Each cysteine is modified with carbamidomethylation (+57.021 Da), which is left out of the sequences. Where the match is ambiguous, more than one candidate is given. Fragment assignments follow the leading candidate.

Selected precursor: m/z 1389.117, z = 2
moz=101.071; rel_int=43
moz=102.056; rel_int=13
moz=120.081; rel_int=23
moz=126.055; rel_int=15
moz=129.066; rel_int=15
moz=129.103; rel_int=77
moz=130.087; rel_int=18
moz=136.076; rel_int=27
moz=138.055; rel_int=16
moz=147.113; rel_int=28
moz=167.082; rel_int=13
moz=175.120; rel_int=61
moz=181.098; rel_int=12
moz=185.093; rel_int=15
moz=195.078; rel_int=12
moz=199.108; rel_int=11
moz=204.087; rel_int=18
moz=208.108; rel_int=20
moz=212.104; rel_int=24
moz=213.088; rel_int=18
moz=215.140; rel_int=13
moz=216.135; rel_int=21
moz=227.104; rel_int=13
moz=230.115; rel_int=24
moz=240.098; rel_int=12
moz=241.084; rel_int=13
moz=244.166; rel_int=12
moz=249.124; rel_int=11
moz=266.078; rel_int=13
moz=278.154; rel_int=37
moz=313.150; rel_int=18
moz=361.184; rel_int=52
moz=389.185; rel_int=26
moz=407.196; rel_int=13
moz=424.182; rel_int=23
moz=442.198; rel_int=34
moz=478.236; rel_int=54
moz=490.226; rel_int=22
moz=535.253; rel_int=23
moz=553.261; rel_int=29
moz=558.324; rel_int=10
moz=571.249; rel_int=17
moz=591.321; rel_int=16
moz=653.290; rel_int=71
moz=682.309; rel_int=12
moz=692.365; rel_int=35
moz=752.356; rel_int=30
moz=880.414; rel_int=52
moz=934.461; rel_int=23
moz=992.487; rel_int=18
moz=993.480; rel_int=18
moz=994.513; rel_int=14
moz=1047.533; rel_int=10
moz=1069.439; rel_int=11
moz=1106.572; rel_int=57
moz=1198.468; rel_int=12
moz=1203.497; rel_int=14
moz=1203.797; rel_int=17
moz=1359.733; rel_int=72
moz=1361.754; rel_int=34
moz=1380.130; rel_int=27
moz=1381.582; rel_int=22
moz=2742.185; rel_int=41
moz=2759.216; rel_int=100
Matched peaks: y1 +K (147.113), y2 +M (278.154), y3 +E (407.196), y4 +A (478.236), y5 +L (591.321), y6 +T (692.365), y8 +NQ (934.461), y9 +L (1047.533), b3 +QPS (313.150), y1-H2O (129.103), y1-NH3 (130.087), y3-H2O (389.185), b2-H2O (208.108), b5-NH3 (553.261), b6-NH3 (682.309), b9-NH3 (1069.439), b10-NH3 (1198.468), a1 (101.071), precursor-H2O 2+ (1380.130), imm. E (102.056)
Candidate: QPSKEEEEEEEEEQLNQTLAEMK
Confidence: 90%
Elemental formula: C113H181N29O50S; Monoisotopic mass: 2776.2233 Da; Backbone bonds with an ion: 9 of 22; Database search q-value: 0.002; Source protein: pre-rRNA 2'-O-ribose RNA methyltransferase FTSJ3 (FTSJ3, Q8IY81); Location: 354-376; Order not shown by the fragments: Q1-S3, K4-Q14, N16-Q17

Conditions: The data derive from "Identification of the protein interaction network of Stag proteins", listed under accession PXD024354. Sample: Homo sapiens. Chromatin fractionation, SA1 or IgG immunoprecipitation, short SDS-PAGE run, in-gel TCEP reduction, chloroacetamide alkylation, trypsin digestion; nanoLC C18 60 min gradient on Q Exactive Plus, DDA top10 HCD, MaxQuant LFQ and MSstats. Conditions of this sample: strain: HCT116 RAD21-mAID-mClover OsTIR1; material: chromatin-bound protein immunoprecipitate. Peptides were produced with trypsin as the protease. Processing: isotope clusters collapsed and converted to charge 1; other peaks left as measured.